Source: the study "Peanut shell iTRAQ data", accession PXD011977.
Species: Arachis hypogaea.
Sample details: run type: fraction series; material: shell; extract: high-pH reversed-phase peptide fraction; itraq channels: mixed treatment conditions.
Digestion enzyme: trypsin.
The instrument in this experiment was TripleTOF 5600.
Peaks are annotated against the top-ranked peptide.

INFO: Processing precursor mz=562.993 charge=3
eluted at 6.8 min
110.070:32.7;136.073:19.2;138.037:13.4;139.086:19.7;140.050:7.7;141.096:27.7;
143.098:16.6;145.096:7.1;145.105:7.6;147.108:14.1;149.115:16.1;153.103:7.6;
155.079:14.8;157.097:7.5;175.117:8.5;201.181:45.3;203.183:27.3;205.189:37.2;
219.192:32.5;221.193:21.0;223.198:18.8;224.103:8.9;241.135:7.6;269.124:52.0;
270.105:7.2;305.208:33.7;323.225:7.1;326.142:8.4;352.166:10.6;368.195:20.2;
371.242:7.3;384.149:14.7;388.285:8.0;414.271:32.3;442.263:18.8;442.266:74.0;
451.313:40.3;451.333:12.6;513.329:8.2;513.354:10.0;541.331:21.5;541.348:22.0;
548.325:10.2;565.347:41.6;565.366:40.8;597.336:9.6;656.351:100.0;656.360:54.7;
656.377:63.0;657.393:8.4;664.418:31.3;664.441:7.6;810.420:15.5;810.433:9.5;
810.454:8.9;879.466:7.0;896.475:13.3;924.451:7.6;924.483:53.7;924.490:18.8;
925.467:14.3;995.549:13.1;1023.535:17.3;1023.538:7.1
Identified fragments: y1 = 451.313; y2 = 565.366; y3 = 664.441; b1 = 442.266; b2 = 541.348; b3 = 656.360; b5 = 810.433; b6 = 924.483; b7 = 1023.538; y2-NH3 = 548.325; a1 = 414.271; a2 = 513.354; a6 = 896.475; a7 = 995.549; internal PGN = 269.124; internal DPG = 270.105; internal DPGN = 384.149; imm(H) = 110.070; tag ion = 305.208
Best candidate: [+304.2054]-HVDPGNVVNK[+304.2054] (0.99)
PTMs: an iTRAQ 8-plex tag on the N-terminus and an iTRAQ 8-plex tag on K10
Calculated mass: 1685.9674 Da
Bonds covered: 8 of 9
Observed mass: 1685.957 Da
Stretches of unproven order: P4-G5